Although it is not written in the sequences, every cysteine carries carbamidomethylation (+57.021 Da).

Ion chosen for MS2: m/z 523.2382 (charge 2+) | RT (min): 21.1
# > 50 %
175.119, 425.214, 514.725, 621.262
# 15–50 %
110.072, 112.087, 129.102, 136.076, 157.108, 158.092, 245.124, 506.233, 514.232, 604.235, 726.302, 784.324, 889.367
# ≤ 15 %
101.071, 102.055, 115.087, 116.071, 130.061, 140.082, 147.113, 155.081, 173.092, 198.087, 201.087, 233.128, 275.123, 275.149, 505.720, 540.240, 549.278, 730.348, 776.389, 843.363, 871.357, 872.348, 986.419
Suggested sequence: RYGEDYSR (99%)
Modifications: none
Formula: C44H64N14O16
Monoisotopic mass: 1044.4625 Da
Precursor error: -0.6 ppm
Backbone bonds with an ion: 6 of 7
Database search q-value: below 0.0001
From protein: Epsin-3 (EPN3, Q9H201)
Position in protein: 171-178
Order taken from the database: G3-E4
Fragment assignments: 102.055 is imm E, 112.087 is imm R-NH3, 136.076 is imm Y, 157.108 is y1-H2O, 158.092 is y1-NH3, 175.119 is y1, 245.124 is y2-NH3, 425.214 is y3, 506.233 is b4, 514.232 is precursor-H2O²⁺, 514.725 is precursor-NH3²⁺, 540.240 is y4, 604.235 is b5-NH3, 621.262 is b5, 726.302 is y6, 784.324 is b6, 843.363 is a7, 871.357 is b7, 872.348 is y7-NH3, 889.367 is y7

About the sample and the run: Sample source (organism): Homo sapiens. Protein digestion was performed with trypsin. Instrument: Q Exactive Plus, HCD.